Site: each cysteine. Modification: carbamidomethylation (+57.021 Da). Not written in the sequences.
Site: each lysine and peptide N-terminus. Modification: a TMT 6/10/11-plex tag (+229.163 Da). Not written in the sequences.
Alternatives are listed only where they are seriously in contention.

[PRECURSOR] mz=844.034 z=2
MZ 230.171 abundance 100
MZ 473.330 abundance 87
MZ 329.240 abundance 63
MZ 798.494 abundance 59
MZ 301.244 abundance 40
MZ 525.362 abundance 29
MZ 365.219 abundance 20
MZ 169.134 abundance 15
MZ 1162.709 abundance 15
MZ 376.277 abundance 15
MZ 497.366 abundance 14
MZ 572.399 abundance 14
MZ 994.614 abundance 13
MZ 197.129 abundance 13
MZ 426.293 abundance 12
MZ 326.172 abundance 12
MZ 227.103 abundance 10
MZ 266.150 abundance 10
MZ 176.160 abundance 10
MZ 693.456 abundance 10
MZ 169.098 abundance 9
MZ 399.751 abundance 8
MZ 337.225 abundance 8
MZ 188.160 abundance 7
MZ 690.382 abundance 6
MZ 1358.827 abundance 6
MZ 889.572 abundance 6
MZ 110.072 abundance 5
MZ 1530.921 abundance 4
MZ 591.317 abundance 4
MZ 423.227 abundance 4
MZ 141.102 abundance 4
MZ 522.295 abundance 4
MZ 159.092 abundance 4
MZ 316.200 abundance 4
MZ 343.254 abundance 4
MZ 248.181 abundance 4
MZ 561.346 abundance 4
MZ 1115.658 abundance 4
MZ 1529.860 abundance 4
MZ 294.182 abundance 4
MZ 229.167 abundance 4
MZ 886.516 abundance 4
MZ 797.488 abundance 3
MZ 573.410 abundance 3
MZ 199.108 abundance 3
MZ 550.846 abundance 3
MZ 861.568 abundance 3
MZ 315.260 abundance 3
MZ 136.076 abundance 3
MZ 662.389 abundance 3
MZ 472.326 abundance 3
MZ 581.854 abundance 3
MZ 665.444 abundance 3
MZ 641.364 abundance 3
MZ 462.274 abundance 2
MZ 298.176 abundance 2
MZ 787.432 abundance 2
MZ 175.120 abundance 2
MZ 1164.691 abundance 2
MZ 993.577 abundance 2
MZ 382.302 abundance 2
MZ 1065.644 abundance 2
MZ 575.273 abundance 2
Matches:
- VPVPAPVPEVPK, very strong, 99%
PTMs: only the fixed ones | Chemical formula: C75[13C]8H137N15[15N]2O19 | Monoisotopic mass: 1686.0486 Da | Matched intensity: 83% | Bond coverage: 9 of 11 | Protein's organism: Homo sapiens | Order not fixed by the main ion series: P6-V7, P8-E9
Assignments: [(376.277, "y1"), (473.330, "y2"), (572.399, "y3"), (798.494, "y5"), (994.614, "y7"), (1065.644, "y8"), (1162.709, "y9"), (581.854, "y9++"), (1358.827, "y11"), (329.240, "b1"), (426.293, "b2"), (525.362, "b3"), (693.456, "b5"), (889.572, "b7"), (301.244, "a1"), (497.366, "a3"), (141.102, "int. PA-CO"), (169.098, "int. PA"), (169.134, "int. PV-CO"), (197.129, "int. PV"), (199.108, "int. PE-CO"), (227.103, "int. PE"), (266.150, "int. PAP"), (294.182, "int. PVP"), (326.172, "int. VPE"), (365.219, "int. PVPA"), (423.227, "int. PVPE"), (462.274, "int. PVPAP"), (522.295, "int. PVPEV"), (591.317, "int. PAPVPE"), (230.171, "tag ion")]

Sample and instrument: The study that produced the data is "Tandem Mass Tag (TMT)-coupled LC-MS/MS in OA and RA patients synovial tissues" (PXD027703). The specimen is from Homo sapiens. Experimental condition: run type: fraction series; material: synovial tissue; mixed groups: rheumatoid arthritis pools and osteoarthritis pools; extract: high pH reversed-phase peptide fraction. Enzyme: trypsin. Spectra were acquired by HCD fragmentation; the instrument was Q Exactive.